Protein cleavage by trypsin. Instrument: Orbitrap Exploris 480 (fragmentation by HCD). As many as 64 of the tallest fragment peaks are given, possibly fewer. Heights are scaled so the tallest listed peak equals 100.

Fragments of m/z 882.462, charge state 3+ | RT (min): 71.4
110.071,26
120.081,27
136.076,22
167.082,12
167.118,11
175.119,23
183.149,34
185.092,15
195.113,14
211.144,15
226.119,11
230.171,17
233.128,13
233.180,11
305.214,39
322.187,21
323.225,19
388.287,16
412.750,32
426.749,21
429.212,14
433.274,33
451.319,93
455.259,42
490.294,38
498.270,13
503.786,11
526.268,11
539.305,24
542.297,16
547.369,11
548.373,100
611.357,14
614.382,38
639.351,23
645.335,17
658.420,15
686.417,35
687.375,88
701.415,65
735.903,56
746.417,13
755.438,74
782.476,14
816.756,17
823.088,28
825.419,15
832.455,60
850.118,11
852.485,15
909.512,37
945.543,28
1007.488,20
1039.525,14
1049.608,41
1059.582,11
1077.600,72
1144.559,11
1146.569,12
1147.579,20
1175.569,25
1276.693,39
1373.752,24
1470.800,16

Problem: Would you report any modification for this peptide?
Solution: Yes. Reportable: a TMTpro tag on the N-terminus, phosphorylation on S5 and a TMTpro tag on K19.

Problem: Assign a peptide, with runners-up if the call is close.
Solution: {"(tmtpro)-QGPVS(ph)PGPAPPPSFIMSYK(tmtpro)": "99%"}

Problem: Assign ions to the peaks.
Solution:
451.319: y1
687.375: y9++
755.438: b5-H3PO4
1077.600: b9-H3PO4
701.415: y3
832.455: y4
735.903: y10++
1276.693: y8
305.214: intact tag
490.294: b2
614.382: y2
909.512: b7-H3PO4
686.417: b4
433.274: b1
945.543: y5
120.081: Imm-F
1175.569: b9
1373.752: y9
639.351: int. PPPSFI
136.076: Imm-Y
1147.579: a9
1007.488: b7
1470.800: y10
542.297: int. PPSFI
658.420: a4
185.092: int. PS
852.485: b6-H3PO4
195.113: int. PP
429.212: int. PPSF
167.082: int. PS-H2O
226.119: int. GPA
167.118: int. PP-CO
526.268: int. PPPSF

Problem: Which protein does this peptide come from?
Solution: Lysine-specific demethylase 5A (KDM5A, P29375), residues 1662 to 1680.

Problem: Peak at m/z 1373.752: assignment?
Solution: That peak, m/z 1373.752, is y9: the last 9 residues (PPSFIMSYK), charge 1+.

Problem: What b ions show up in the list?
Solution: b1, b2, b4, b7 and b9.

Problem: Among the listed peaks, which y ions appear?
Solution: y1, y2, y3, y4, y5, y8, y9 and y10.